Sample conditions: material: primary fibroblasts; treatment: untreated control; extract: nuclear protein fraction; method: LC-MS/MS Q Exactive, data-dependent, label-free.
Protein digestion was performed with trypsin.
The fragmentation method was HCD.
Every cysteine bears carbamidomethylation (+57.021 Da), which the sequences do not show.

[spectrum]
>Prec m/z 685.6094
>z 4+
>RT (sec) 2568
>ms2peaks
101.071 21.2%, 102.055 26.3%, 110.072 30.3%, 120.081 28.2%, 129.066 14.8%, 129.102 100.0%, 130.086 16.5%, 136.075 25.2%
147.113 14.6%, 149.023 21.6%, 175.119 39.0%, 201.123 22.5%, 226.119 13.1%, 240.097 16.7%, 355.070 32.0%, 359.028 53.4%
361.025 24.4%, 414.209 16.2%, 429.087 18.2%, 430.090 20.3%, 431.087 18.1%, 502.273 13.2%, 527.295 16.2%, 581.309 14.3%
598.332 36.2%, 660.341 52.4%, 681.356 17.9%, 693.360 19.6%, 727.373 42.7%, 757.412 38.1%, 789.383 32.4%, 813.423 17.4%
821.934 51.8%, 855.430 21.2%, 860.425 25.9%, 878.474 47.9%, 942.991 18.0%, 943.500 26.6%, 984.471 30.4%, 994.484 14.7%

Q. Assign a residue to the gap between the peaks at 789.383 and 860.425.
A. The gap comes to 71.042. The residue that fits is alanine (A), residue mass 71.037.

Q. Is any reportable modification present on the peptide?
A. Negative.

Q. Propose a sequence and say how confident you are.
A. QRELAEQELEKQRQLAEGTAQQR [0.99]

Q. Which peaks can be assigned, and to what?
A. y1 (175.119), y4 (502.273), y6 (660.341), y7 (789.383), y8 (860.425), y12^2 (693.360), y13^2 (757.412), y14^2 (821.934), y15^2 (878.474), y16^2 (942.991), b3 (414.209), b4 (527.295), b5 (598.332), b6 (727.373), b7 (855.430), b8 (984.471), y14-NH3^2 (813.423), b5-NH3 (581.309), a1 (101.071), precursor-NH3^4 (681.356), immonium E (102.055), y16^2+i (943.500)

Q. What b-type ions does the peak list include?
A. b3, b4, b5, b6, b7 and b8.

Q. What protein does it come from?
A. Plectin (PLEC, Q15149), residues 1823 to 1845.

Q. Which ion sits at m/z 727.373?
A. The peak at m/z 727.373 is assigned to b6, which represents the first 6 residues (QRELAE), charge 1+.